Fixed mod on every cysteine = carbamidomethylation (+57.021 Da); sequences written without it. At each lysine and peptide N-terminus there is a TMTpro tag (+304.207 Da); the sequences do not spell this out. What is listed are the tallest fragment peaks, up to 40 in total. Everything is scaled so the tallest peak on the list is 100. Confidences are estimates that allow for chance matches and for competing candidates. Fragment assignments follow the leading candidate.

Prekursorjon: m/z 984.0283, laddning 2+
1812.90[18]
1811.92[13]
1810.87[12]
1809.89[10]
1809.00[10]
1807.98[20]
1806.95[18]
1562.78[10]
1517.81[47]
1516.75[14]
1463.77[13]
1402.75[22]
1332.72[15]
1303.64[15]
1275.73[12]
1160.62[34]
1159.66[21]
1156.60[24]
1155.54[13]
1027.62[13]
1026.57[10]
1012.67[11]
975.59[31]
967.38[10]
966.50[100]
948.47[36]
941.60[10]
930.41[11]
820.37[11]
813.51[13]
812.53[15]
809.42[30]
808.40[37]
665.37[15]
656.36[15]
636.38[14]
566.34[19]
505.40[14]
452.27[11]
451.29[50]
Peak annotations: 451.29 y1 | 566.34 y2 | 665.37 y3 | 812.53 y4 | 941.60 y5 | 1012.67 y6 | 1159.66 y7 | 505.40 b2 | 636.38 b3 | 808.40 b5 | 1026.57 b7 | 1155.54 b8 | 1516.75 b11 | 452.27 y1 M+1
Possible identities:
  TVMGDFAQ(+0.98)FVDK (very strong, 99%)
Mods: deamidation on Q8; Share of listed intensity explained: 31%; Precursor neutral mass: 1966.042 Da

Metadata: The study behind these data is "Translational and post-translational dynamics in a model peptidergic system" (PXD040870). The sample originates from Rattus norvegicus. Sample conditions: strain: Sprague Dawley; material: supraoptic nucleus (neuronal cell bodies); group: treatments mixed within TMT plex: control and 48 h water deprivation; fraction: 12. The protease here was trypsin. Run on Orbitrap Fusion Lumos, fragmented with CID. MS2 resolution: low (0.5 m/z tolerance).